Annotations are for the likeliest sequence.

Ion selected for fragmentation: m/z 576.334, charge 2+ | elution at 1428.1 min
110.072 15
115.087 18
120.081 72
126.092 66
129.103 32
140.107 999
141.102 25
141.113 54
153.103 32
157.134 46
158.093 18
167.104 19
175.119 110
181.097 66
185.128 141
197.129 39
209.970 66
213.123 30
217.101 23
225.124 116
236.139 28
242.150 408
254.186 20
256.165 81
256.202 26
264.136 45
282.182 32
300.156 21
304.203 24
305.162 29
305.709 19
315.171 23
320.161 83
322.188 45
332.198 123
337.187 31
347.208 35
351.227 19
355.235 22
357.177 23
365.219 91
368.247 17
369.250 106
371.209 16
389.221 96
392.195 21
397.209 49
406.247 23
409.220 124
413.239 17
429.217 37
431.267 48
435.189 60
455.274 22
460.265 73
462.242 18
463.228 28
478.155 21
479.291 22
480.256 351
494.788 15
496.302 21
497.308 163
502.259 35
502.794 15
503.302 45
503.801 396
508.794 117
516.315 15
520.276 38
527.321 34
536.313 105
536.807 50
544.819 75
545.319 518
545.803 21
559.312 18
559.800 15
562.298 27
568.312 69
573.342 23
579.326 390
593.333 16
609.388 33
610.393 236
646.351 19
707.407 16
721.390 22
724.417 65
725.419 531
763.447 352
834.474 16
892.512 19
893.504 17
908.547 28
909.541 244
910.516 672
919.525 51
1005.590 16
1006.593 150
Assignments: 120.081 -> immonium F; 158.093 -> y1-NH3; 175.119 -> y1; 225.124 -> b2-NH3; 242.150 -> b2; 305.162 -> y2-NH3; 322.188 -> y2; 355.235 -> int K[Propionyl]VA; 371.209 -> b3-H2O; 389.221 -> b3; 392.195 -> y3-NH3; 409.220 -> y3; 431.267 -> int FK[Propionyl]V; 462.242 -> y4-H2O; 463.228 -> y4-NH3; 480.256 -> y4; 516.315 -> int K[Propionyl]FK[Propionyl]; 562.298 -> y5-NH3; 573.342 -> b4; 579.326 -> y5; 763.447 -> y6; 892.512 -> y7-H2O; 910.516 -> y7
Candidate sequences:
1) GK[Propionyl]FK[Propionyl]VASFR (0.90)
PTMs: propionylation on K2 and propionylation on K4; Calculated monoisotopic mass: 1150.6499 Da; Explained intensity: 33%; Cleavages seen: 7 of 8; Precursor neutral mass: 1150.653 Da

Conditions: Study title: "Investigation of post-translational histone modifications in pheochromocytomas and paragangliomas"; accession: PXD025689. The biological material was derived from Homo sapiens. FFPE sections laser-microdissected; histones enriched, spiked with heavy super-SILAC histone standard, SDS-PAGE, propionylation, in-gel trypsin digestion, phenyl isocyanate derivatisation; nano-RP C18 50-min gradient on Q Exactive HF, DDA top10 HCD. Sample conditions: extract: histone enrichment, propionylation and phenyl isocyanate derivatisation. Enzyme used for proteolysis: trypsin. The experiment used Q Exactive HF as its mass spectrometer.